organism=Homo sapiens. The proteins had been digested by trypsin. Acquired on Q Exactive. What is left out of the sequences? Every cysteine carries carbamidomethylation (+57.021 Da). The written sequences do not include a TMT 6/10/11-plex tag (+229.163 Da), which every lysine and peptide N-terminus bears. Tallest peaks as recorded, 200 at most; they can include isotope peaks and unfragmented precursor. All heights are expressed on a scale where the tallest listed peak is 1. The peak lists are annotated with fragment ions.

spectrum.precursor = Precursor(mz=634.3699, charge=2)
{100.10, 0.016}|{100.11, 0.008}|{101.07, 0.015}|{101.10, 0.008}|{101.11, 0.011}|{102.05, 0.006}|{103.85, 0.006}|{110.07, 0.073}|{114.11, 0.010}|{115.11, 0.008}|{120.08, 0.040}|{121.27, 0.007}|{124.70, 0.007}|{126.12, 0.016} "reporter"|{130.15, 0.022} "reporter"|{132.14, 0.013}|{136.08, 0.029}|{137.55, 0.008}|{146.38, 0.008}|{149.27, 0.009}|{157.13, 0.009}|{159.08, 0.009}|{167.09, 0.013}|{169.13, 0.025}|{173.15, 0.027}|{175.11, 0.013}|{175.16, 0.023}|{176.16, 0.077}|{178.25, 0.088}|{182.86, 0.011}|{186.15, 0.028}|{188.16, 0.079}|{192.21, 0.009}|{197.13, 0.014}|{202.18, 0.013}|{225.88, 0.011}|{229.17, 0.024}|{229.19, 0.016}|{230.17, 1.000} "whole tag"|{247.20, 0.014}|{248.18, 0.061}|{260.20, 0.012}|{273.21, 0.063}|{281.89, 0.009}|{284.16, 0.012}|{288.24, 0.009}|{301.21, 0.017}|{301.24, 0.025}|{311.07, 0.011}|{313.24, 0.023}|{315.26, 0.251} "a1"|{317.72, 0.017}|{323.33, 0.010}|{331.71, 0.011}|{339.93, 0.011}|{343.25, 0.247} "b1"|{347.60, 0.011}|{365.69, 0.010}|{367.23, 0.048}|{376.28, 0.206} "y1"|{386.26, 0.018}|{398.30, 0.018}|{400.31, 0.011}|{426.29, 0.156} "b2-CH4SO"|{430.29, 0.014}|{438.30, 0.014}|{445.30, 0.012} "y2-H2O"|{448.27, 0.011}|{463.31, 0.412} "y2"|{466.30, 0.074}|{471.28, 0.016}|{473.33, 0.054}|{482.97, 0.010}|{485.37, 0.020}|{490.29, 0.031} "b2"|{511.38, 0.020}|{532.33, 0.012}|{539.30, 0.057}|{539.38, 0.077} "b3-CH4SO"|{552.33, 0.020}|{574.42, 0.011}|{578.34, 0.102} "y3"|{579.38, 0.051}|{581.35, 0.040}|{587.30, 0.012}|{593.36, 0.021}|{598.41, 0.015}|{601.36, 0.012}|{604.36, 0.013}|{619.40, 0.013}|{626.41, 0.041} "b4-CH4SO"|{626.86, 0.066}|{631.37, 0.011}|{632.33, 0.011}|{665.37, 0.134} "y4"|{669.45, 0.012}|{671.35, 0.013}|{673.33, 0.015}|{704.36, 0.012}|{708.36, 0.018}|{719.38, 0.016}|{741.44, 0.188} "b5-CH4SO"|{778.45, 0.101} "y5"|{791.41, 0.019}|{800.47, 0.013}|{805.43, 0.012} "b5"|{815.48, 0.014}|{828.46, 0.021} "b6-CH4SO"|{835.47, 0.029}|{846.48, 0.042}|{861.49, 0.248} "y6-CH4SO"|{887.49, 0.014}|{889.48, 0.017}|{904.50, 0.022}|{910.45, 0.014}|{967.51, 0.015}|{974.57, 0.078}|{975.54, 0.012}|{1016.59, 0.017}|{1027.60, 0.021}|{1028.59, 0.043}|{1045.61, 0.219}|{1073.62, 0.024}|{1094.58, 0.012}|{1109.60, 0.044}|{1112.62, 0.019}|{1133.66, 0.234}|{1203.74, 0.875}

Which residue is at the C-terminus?
Lysine (K).

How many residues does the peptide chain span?
Residues: 7.

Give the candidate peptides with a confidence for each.
LM(+15.99)LSDSK (confident, 99%)